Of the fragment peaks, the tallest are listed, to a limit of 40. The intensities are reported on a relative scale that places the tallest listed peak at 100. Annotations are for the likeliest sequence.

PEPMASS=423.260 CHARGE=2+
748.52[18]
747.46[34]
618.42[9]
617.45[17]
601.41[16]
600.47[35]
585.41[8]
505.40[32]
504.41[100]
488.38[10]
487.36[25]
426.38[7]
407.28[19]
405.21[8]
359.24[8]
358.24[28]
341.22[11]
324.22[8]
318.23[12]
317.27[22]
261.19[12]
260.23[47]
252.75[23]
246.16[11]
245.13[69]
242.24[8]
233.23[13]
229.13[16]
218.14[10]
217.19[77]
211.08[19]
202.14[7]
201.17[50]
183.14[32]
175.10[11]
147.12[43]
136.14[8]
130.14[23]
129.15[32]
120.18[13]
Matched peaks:
147.12 → y1 +K
246.16 → y2 +V
601.41 → y5 +LEL
245.13 → b2 +FP
358.24 → b3 +L
487.36 → b4 +E
600.47 → b5 +L
129.15 → y1-18
229.13 → y2-17
217.19 → a2
Candidate peptides:
- FPLELVK [95%]
Modified residues: none; Formula: C42H68N8O10; Explained intensity: 37%; Bonds covered: 5 of 6; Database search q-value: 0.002; Measured neutral mass: 844.505 Da; Order not shown by the fragments: F1-P2

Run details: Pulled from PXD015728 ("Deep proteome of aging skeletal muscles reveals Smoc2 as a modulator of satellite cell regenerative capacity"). In terms of species, the sample is from Homo sapiens. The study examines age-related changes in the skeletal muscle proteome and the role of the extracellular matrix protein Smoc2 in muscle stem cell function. Proteolysis: trypsin. Measurements were performed with Orbitrap Fusion Lumos as the instrument. Low-resolution MS/MS; allow 0.5 m/z on fragment masses.